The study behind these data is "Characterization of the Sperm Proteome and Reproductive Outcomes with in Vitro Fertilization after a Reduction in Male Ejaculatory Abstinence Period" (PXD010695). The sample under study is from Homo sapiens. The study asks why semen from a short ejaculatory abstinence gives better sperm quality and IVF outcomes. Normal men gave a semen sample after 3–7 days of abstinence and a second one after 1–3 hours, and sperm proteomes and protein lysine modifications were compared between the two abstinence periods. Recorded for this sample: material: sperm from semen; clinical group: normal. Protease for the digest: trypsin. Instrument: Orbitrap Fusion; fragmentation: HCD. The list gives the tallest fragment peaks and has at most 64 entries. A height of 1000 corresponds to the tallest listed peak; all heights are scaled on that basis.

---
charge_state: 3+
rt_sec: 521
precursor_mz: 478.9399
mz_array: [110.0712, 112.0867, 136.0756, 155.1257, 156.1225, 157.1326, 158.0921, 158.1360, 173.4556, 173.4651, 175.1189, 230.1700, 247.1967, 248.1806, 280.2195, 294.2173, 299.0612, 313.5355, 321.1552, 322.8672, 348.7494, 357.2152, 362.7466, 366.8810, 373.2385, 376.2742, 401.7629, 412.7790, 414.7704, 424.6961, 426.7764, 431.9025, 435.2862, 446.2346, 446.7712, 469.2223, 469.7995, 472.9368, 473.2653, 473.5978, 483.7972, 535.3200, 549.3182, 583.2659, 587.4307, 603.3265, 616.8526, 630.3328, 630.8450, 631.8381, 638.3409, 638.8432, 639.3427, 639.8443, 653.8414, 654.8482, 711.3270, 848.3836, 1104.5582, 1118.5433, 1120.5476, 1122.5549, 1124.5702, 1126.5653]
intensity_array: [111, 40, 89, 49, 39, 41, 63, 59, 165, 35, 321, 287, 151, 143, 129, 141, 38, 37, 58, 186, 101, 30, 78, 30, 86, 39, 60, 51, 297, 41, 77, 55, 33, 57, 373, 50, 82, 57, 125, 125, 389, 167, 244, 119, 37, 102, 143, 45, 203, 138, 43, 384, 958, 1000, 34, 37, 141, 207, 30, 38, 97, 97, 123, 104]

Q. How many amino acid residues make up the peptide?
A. 7 amino acid residues.

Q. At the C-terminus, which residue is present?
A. Arginine (R)

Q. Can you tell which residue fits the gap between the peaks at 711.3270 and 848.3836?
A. Gap 137.0566: histidine (H), residue mass 137.0589.

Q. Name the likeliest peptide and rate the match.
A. (+229.16)-K(+229.16)HQNMYR - 0.99

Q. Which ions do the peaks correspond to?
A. {"483.7972": "b(4)^2", "175.1189": "y(1)", "230.1700": "whole tag", "549.3182": "b(5)^2", "848.3836": "y(6)", "630.8450": "b(6)^2", "711.3270": "y(5)", "294.2173": "b(1)^2", "473.5978": "parent-17^3+i", "473.2653": "parent-17^3", "583.2659": "y(4)", "110.0712": "imm H", "136.0756": "imm Y", "362.7466": "b(2)^2", "426.7764": "b(3)^2", "158.0921": "y(1)-17", "321.1552": "y(2)-17", "472.9368": "parent-18^3", "469.2223": "y(3)", "424.6961": "y(6)^2", "112.0867": "imm R-17", "587.4307": "b(1)"}

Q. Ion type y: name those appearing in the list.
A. y1, y3, y4, y5 and y6.

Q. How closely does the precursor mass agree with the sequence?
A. The computed m/z is 478.9395; the error is therefore +0.8 ppm.

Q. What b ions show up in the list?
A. b1, b2, b3, b4, b5 and b6.